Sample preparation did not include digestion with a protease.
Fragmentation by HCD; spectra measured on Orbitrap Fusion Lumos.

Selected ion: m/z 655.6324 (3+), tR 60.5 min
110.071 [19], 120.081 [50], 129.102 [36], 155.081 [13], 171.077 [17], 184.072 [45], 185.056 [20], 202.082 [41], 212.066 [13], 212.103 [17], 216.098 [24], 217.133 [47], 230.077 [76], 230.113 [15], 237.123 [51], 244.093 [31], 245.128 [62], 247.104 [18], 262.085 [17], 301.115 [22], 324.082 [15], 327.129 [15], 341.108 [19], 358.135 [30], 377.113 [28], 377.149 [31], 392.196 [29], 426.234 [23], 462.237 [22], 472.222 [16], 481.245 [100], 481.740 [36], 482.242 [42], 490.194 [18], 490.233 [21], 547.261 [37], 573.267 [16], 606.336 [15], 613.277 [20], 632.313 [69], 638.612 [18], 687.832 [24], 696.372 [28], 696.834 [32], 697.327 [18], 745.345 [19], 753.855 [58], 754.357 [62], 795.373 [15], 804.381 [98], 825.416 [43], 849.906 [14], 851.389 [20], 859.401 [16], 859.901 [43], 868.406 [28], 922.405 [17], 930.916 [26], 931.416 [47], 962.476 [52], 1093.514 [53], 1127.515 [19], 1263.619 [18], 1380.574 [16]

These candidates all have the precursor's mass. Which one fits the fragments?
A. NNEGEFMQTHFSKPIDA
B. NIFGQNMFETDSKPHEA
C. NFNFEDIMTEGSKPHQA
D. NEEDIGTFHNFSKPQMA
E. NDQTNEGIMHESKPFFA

Answer: E
The number of matched b and y ions is 2 for A, 0 for B, 1 for C, 1 for D and 16 for E.

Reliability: 99%
Explained peaks: 237.12 = y2 +FA; 481.25 = y4 +PF; 696.37 = y6 +SK; 825.42 = y7 +E; 962.48 = y8 +H; 481.74 = y8++; 1093.51 = y9 +M; 547.26 = y9++; 1263.62 = y11 +GI; 632.31 = y11++; 696.83 = y12++ +E; 753.86 = y13++ +N; 804.38 = y14++ +T; 868.41 = y15++ +Q; 230.08 = b2 +ND; 358.14 = b3 +Q; 687.83 = y12-H2O++; 745.35 = y13-NH3++; 795.37 = y14-H2O++; 859.40 = y15-H2O++; 859.90 = y15-NH3++; 212.07 = b2-H2O; 341.11 = b3-NH3; 202.08 = a2; 212.10 = internal QT-H2O; 216.10 = internal TN; 217.13 = internal PF-CO; 230.11 = internal QT; 244.09 = internal DQ; 245.13 = internal PF; 301.12 = internal NEG; 392.20 = internal PFF; 110.07 = imm. H; 120.08 = imm. F; 482.24 = y8++ isotope; 754.36 = y13++ isotope